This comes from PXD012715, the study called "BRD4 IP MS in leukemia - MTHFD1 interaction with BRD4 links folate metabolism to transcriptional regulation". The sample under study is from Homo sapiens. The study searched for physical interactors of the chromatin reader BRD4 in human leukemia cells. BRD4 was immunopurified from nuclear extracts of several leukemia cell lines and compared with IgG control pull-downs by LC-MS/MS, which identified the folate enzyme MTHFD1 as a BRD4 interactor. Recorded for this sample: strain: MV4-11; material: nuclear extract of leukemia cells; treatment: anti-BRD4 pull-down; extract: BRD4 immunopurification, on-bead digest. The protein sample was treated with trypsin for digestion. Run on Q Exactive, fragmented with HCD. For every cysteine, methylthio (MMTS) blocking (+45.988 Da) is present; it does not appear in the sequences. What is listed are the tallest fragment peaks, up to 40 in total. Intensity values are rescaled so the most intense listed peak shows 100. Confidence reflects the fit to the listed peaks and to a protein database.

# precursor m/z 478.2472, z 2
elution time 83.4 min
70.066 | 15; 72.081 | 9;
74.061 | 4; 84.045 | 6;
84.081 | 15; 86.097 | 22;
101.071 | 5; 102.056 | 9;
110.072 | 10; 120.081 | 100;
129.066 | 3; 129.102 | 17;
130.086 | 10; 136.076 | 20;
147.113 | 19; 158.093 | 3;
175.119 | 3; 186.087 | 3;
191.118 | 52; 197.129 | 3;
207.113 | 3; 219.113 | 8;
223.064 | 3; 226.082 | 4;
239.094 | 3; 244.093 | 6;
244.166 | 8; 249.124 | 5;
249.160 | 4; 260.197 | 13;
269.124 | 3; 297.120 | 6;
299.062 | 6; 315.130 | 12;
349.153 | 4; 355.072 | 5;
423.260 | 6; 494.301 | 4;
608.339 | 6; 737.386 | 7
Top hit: AFENAYLK
Reliability: firm
Mods: none
Molecular formula: C45H66N10O13
Calculated monoisotopic mass: 954.4811 Da
Precursor error: -1.3 ppm
Taxon: Homo sapiens
Order taken from the database: A1-F2
Fragment ions: imm(E-H2O) 84.045, imm(K-NH3) 84.081, imm(L/I) 86.097, imm(E) 102.056, imm(F) 120.081, y1-H2O 129.102, y1-NH3 130.086, imm(Y) 136.076, y1 147.113, internal NA-CO 158.093, internal NA 186.087, a2 191.118, b2 219.113, internal EN-H2O 226.082, internal EN 244.093, y2 260.197, internal ENA-H2O 297.120, internal ENA 315.130, internal NAY 349.153, y3 423.260, y4 494.301, y5 608.339, y6 737.386